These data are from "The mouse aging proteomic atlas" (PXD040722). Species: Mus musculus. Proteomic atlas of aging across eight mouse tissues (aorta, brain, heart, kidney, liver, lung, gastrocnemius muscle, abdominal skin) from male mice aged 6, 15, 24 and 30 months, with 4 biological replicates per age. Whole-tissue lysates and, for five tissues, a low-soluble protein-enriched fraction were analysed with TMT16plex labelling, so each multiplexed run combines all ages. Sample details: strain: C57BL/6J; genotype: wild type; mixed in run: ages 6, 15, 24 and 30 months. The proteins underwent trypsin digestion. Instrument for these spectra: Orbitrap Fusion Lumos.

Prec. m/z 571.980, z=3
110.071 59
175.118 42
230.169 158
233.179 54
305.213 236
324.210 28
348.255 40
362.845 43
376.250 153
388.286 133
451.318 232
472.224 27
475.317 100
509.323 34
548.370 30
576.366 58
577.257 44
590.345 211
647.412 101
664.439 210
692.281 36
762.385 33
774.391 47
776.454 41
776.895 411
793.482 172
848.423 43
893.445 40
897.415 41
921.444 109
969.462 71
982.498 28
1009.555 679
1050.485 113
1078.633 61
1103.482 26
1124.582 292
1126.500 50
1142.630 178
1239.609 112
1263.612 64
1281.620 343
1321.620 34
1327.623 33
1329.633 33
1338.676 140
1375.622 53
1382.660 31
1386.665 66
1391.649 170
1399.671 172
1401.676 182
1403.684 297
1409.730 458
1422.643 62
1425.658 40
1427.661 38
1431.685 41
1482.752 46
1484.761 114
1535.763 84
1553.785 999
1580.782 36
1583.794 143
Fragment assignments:
451.318: y1
664.439: y3
793.482: y4
1009.555: y6
1124.582: y7
1239.609: y8
1338.676: y9
376.250: b1
475.317: b2
590.345: b3
921.444: b6
1050.485: b7
1263.612: b9
647.412: y3-NH3
324.210: y3-NH3++
776.454: y4-NH3
774.391: b5-H2O
348.255: a1
893.445: a6
305.213: tag ion
Assignment: (+304.21)-AVDDSEEGRK(+304.21)
Confidence: very high
Other contenders: -
Modifications: a TMTpro tag on the N-terminus and a TMTpro tag on K10; Elemental formula: C59[13C]14H122N16[15N]4O26; Theoretical neutral mass: 1712.9190 Da; Share of listed intensity explained: 38%; Backbone bonds with an ion: 7 of 9; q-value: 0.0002; Protein: Cardiomyopathy-associated protein 5 (Cmya5, Q70KF4); Protein's organism: Mus musculus; Precursor neutral mass: 1712.918 Da